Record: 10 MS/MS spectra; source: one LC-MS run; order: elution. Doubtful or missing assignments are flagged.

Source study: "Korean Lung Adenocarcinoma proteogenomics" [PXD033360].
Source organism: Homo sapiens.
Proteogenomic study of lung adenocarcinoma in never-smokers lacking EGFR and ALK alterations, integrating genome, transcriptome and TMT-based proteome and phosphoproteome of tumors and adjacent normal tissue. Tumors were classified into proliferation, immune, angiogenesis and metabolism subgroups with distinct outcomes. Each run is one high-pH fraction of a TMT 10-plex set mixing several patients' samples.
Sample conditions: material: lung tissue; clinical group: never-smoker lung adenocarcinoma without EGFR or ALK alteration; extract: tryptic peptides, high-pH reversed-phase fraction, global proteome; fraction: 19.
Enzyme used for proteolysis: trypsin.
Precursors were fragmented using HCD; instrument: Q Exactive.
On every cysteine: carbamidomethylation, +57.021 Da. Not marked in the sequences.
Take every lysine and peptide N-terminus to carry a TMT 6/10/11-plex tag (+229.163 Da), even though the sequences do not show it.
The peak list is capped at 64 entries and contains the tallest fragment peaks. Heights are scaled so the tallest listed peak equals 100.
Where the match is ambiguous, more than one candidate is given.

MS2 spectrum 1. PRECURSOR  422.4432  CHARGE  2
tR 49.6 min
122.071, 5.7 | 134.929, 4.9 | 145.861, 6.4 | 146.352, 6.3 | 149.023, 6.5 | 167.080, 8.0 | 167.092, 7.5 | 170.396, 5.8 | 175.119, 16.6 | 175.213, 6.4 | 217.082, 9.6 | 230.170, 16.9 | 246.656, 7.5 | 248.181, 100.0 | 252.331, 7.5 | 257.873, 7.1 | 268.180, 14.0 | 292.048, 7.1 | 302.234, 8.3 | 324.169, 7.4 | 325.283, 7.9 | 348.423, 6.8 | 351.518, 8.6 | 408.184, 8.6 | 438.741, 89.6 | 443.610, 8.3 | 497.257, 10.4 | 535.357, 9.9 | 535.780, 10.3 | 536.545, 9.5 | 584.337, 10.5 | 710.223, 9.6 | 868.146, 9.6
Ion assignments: none made
Call: no confident match

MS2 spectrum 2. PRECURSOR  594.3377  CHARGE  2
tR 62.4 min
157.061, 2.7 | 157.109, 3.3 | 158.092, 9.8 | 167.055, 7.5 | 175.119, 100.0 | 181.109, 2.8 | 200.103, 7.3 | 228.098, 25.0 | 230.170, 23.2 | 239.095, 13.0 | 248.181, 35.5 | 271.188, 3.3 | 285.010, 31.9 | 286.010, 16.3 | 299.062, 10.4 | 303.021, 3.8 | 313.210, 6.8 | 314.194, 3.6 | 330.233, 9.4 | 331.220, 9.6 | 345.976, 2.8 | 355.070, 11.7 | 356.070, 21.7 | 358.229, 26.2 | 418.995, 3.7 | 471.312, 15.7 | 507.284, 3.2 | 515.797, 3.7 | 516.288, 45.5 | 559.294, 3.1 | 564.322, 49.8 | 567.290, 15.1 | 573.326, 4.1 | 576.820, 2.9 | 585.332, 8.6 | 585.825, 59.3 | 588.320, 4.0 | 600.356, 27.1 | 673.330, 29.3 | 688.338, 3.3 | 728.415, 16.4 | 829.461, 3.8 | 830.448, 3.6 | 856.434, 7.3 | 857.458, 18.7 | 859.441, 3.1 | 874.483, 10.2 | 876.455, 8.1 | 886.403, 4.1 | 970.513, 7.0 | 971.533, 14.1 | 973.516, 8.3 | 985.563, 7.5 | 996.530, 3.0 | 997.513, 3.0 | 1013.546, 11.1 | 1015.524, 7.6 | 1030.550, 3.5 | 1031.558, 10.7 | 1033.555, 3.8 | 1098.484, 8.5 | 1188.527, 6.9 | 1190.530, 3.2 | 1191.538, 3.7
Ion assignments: 175.119: y1 +R, 331.220: y2 +R, 588.320: y4 +QE, 830.448: y6 +LE, 358.229: b1 +Q, 471.312: b2 +L, 600.356: b3 +E, 728.415: b4 +Q, 857.458: b5 +E, 507.284: b6 2+ +R, 157.109: y1-H2O, 158.092: y1-NH3, 313.210: y2-H2O, 314.194: y2-NH3, 996.530: b6-NH3, 330.233: a1, 829.461: a5, 585.332: parent-H2O 2+, 585.825: parent-NH3 2+, 230.170: whole tag
Call: QLEQERR
Chance of being right: 0.75
Lower-ranked matches: n/a

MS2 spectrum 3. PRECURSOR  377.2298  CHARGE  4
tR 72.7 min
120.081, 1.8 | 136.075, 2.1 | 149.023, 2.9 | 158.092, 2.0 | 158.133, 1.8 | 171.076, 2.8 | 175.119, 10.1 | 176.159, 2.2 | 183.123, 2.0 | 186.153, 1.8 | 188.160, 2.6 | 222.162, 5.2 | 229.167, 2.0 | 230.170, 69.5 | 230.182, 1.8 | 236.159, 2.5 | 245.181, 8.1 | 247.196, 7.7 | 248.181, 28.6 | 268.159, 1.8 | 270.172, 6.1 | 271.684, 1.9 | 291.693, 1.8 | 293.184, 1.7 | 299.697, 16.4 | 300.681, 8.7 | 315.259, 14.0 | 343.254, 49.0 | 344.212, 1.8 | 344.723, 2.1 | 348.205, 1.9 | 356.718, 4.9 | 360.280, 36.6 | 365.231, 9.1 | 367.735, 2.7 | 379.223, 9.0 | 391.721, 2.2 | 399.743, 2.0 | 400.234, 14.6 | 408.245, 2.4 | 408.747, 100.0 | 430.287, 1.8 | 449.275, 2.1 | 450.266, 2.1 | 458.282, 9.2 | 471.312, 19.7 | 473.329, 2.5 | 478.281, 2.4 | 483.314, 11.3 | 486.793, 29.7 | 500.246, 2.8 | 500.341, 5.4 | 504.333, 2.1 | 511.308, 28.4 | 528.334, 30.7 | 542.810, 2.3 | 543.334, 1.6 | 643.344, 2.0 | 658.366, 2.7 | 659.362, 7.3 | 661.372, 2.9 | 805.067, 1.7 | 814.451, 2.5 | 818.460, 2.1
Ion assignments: none made
Call: no peptide assigned

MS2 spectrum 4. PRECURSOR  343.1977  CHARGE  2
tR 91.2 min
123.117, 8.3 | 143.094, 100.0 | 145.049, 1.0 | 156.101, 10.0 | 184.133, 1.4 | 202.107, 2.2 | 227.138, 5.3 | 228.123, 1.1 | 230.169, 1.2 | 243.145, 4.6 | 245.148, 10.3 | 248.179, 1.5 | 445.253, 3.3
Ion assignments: none made
Call: no peptide assigned

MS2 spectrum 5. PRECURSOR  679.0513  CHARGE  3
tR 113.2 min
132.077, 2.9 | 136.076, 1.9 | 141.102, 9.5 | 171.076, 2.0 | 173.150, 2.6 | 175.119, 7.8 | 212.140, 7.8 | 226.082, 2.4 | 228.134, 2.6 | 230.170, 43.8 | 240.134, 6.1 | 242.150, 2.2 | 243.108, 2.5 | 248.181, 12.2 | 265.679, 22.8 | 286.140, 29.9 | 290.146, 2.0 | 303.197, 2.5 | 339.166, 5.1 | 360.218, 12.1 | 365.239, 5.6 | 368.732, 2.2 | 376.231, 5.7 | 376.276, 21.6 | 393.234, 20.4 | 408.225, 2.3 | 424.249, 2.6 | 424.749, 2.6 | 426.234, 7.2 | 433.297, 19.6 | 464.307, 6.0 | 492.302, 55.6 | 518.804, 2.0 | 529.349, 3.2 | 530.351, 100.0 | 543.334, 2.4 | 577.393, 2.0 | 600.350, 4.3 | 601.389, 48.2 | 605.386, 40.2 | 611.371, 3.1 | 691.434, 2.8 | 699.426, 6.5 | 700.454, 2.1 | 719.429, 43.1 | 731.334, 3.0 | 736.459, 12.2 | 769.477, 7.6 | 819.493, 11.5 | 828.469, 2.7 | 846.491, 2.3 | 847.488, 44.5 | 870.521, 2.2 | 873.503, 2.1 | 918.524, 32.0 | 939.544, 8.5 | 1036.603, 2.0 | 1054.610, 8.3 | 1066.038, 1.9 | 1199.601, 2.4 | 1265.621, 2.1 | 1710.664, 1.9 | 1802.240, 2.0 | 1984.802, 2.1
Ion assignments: none made
Call: unassigned

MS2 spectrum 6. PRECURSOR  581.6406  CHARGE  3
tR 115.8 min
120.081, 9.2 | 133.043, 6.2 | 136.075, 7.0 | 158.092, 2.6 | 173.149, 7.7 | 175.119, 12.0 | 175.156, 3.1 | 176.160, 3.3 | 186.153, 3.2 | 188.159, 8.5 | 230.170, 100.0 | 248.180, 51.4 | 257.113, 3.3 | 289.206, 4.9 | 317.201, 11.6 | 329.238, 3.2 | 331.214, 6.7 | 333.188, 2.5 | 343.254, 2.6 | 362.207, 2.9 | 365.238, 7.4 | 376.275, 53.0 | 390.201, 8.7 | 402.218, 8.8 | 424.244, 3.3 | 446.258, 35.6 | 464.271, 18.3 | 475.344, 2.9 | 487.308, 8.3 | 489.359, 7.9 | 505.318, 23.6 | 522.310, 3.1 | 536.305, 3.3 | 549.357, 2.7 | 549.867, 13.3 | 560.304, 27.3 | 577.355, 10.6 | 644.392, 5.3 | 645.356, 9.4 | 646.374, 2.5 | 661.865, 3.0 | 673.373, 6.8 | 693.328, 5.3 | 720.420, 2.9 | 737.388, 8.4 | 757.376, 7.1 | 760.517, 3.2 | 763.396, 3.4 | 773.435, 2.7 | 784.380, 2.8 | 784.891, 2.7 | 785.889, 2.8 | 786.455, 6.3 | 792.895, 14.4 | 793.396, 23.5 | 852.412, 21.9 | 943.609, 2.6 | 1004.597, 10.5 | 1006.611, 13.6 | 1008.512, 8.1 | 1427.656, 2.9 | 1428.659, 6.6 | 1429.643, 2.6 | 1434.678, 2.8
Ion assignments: 376.275: y1 +K, 505.318: y2 +E, 331.214: y3 2+ +R, 446.258: y5 2+ +TE, 317.201: b1 +S, 464.271: b2 +F, 577.355: b3 +L, 737.388: b4 +C, 852.412: b5 +D, 487.308: y2-H2O, 644.392: y3-NH3, 773.435: y4-NH3, 289.206: a1, 549.357: a3, 120.081: imm. F, 133.043: imm. C(cam), 230.170: whole tag
Call: SFLCDTEREK
Chance of being right: 0.95
Lower-ranked matches: n/a
Chemical formula: C69[13C]8H125N17[15N]2O24S
Intensity explained: 49%
Protein: BLOC-2 complex member HPS5 (HPS5, Q9UPZ3)
Protein positions: 197-206
Stretches of unproven order: T6-E7

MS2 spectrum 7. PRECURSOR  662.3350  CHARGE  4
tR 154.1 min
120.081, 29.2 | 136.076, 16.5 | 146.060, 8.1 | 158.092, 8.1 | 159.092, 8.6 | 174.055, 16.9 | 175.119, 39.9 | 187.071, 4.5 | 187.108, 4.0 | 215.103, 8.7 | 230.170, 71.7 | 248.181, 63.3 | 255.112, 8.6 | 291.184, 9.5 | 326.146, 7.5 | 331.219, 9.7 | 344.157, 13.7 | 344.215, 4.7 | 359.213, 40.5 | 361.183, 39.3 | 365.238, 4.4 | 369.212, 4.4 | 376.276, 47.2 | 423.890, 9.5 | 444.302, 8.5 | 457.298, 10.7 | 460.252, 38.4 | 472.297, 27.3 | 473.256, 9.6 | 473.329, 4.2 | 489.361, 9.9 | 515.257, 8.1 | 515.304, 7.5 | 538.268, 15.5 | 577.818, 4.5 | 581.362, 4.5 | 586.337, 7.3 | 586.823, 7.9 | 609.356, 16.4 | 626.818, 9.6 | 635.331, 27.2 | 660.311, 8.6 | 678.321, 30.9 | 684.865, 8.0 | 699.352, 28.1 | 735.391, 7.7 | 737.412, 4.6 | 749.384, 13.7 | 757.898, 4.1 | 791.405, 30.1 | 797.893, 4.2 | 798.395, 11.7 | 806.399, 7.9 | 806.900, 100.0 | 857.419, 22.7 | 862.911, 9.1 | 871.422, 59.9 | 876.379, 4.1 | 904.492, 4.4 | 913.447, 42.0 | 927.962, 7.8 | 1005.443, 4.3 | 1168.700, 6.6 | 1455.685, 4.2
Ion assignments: none made
Call: unassigned

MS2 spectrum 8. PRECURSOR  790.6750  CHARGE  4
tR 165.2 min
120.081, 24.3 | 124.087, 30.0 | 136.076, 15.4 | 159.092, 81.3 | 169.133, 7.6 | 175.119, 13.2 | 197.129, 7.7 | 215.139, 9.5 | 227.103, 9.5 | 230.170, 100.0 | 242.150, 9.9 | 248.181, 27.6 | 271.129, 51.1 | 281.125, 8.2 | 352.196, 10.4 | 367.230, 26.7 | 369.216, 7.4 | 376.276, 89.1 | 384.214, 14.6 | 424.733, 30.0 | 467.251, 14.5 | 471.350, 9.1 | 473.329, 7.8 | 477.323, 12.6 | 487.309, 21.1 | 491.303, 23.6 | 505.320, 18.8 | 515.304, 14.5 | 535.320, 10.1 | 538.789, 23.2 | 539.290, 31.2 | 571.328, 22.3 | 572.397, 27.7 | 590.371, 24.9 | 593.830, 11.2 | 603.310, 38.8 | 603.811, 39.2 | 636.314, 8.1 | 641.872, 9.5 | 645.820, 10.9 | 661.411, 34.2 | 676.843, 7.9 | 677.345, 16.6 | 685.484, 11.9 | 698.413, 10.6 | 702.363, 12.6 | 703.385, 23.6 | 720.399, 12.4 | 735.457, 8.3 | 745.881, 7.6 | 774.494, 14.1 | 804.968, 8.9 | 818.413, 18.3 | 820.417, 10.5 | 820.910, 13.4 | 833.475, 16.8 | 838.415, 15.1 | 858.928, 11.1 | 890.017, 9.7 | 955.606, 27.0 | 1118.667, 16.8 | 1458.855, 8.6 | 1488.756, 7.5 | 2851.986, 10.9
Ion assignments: none made
Call: unidentified
Some peaks fit a peptide that may have been co-isolated: HPAGQQLDEFLQLAVDK, charge 3, m/z 789.78; its peaks: 376.276: y1, 491.303: y2, 535.320: b3, 590.371: y3, 661.411: y4, 720.399: b5, 774.494: y5

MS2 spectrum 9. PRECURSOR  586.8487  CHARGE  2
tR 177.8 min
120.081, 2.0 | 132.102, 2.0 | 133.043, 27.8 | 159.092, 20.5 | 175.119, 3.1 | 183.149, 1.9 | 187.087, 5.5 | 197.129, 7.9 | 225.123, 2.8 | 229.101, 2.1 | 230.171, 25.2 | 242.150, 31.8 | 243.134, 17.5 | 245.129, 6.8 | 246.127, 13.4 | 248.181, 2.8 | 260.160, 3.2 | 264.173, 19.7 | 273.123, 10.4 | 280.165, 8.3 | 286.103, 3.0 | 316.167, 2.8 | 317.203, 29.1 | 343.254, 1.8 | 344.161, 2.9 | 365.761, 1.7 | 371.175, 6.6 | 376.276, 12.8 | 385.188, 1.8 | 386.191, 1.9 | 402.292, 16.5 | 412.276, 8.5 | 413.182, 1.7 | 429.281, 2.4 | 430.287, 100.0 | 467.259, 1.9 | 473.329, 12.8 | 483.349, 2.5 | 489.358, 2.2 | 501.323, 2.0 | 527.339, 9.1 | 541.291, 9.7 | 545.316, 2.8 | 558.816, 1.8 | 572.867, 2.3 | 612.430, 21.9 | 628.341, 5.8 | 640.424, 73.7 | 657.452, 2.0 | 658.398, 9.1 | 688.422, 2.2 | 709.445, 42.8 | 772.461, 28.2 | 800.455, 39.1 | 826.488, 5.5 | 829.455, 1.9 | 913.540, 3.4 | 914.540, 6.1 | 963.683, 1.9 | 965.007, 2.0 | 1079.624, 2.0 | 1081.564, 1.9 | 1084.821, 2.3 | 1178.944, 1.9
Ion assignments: none made
Call: unidentified

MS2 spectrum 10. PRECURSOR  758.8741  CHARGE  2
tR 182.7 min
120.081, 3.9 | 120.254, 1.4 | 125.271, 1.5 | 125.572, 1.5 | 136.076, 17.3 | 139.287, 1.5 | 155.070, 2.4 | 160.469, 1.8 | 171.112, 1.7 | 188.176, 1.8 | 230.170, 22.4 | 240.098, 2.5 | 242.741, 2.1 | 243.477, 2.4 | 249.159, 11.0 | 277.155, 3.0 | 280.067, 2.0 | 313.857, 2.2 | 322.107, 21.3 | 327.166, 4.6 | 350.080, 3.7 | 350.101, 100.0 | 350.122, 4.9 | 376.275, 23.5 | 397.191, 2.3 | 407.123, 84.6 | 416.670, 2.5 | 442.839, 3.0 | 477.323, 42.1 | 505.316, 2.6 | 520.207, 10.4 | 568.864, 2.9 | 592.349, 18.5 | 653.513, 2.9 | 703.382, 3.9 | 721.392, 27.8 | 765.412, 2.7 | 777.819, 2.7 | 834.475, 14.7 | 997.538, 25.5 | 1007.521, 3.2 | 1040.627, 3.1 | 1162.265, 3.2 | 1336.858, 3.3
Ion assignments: none made
Call: no peptide assigned